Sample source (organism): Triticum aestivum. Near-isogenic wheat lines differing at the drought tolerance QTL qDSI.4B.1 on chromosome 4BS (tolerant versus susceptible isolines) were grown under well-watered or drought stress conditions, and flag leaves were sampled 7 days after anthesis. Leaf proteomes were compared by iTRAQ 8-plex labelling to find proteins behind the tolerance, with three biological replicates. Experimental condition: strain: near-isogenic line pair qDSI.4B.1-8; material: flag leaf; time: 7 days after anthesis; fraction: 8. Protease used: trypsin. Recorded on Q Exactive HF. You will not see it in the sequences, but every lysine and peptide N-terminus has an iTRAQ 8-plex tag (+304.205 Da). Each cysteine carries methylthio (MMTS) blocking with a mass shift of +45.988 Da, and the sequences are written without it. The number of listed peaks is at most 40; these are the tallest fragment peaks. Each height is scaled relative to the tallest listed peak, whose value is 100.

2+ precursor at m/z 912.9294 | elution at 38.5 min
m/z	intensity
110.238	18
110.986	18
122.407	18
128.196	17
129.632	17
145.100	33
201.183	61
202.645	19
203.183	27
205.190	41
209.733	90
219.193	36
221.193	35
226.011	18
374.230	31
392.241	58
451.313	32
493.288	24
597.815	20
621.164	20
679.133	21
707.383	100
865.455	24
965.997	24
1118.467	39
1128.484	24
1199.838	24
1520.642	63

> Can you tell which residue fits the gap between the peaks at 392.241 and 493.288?
Observed difference: 101.047. Matching residue: threonine (T). Residue mass: 101.048.

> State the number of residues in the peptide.
A total of 12 residues.

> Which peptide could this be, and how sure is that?
  STVDGTCGGPCK (high)

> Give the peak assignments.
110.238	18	unassigned
110.986	18	unassigned
122.407	18	unassigned
128.196	17	unassigned
129.632	17	unassigned
145.100	33	unassigned
201.183	61	unassigned
202.645	19	unassigned
203.183	27	unassigned
205.190	41	unassigned
209.733	90	unassigned
219.193	36	unassigned
221.193	35	unassigned
226.011	18	unassigned
374.230	31	unassigned
392.241	58	b1
451.313	32	y1
493.288	24	b2
597.815	20	unassigned
621.164	20	unassigned
679.133	21	unassigned
707.383	100	b4
865.455	24	b6
965.997	24	unassigned
1118.467	39	y8
1128.484	24	b9
1199.838	24	unassigned
1520.642	63	unassigned

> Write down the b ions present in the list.
b1, b2, b4, b6 and b9.

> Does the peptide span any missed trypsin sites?
There are none.

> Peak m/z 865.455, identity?
m/z 865.455 is identified as b6, representing the first 6 residues (STVDGT), charge 1+.